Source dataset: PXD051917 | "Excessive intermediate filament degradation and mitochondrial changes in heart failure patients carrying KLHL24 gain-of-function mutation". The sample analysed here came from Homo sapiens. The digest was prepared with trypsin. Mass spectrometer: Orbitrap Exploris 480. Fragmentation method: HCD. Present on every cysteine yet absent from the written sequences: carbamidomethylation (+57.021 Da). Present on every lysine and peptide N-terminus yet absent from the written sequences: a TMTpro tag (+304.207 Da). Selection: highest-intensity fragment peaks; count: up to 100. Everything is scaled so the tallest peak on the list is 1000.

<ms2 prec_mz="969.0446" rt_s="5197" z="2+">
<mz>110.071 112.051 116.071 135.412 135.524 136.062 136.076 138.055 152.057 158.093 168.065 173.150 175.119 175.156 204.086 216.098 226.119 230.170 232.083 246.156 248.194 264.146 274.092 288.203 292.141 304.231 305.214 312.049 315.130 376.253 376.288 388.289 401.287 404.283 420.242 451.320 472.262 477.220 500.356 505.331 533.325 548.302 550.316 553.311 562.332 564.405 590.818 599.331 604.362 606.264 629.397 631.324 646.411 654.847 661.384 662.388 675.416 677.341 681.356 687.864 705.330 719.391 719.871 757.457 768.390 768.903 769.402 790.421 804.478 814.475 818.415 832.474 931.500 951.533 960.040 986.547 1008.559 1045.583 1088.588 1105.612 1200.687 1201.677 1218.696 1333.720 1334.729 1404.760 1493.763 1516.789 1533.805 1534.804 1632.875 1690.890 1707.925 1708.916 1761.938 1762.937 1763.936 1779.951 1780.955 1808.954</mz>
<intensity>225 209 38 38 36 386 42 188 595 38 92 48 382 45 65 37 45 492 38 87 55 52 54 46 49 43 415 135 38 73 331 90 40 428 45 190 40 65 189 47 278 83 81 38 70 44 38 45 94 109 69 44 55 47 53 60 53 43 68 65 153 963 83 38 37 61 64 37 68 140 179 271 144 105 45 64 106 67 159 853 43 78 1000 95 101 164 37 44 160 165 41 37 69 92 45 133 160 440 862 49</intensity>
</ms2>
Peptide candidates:
1. VEADIPGHGQEVLIR	firm
Monoisotopic mass: 1936.0703 Da | Error: +2.3 ppm | Intensity explained: 53% | Neutral mass: 1936.075 Da
Ion assignments:
110.071,imm(H)
158.093,y1-NH3
175.119,y1
288.203,y2
292.141,int PGH
305.214,whole tag
315.130,int GQE
376.288,a1
401.287,y3
404.283,b1
477.220,int PGHGQ
500.356,y4
505.331,a2
533.325,b2
553.311,y10 2+
590.818,b9 2+
604.362,b3
606.264,int PGHGQE
629.397,y5
654.847,b10 2+
719.391,b4
757.457,y6
768.903,b12 2+
769.402,b12 2+ M+1
804.478,a5
814.475,y7
832.474,b5
951.533,y8
960.040,precursor-H2O 2+
986.547,b7
1008.559,y9
1088.588,y10-NH3
1105.612,y10
1200.687,y11-H2O
1201.677,y11-NH3
1218.696,y11
1333.720,y12
1334.729,y12 M+1
1404.760,y13
1533.805,y14
1534.804,y14 M+1